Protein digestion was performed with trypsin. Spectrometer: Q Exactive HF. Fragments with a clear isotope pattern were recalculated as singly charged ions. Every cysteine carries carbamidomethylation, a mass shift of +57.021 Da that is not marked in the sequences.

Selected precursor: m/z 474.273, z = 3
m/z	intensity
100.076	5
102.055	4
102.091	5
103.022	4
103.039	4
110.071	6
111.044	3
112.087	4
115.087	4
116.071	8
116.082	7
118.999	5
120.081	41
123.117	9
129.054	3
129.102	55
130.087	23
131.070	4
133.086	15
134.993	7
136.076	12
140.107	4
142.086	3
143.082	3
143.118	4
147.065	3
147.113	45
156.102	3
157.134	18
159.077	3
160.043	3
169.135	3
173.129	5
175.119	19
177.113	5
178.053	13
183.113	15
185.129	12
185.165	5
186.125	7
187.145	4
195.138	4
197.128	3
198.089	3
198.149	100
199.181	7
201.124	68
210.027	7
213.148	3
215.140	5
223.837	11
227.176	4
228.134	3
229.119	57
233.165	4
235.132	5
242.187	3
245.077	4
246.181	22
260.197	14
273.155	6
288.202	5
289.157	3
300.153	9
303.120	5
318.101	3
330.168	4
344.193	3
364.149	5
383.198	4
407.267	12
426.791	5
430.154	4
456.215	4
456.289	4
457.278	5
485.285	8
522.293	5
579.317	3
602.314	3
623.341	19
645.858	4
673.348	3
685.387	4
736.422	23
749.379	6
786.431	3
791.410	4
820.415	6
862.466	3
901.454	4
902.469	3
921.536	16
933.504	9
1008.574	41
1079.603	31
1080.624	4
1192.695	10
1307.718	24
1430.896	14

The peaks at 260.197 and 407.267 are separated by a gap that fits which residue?
That is a gap of 147.070, so it matches phenylalanine (F) (residue mass 147.068).

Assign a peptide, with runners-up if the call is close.
IDLASGKITDFIK
Match confidence: high, 99%

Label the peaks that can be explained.
120.081 immonium F, 129.102 y1-H2O+, 130.087 y1-NH3+, 147.113 y1+, 157.134 int(LA-CO), 159.077 int(AS), 185.129 int(LA), 186.125 int(GK), 187.145 int(IT-CO), 197.128 int(IT-H2O), 201.124 a2+, 215.140 int(IT), 229.119 b2+, 242.187 y2-H2O+, 260.197 y2+, 273.155 int(SGK), 300.153 int(DLA), 330.168 int(ITD), 344.193 int(ASGK), 364.149 int(TDF), 407.267 y3+, 522.293 y4+, 623.341 y5+, 685.387 b7+, 736.422 y6+, 921.536 y8+, 1008.574 y9+, 1079.603 y10+, 1192.695 y11+, 1307.718 y12+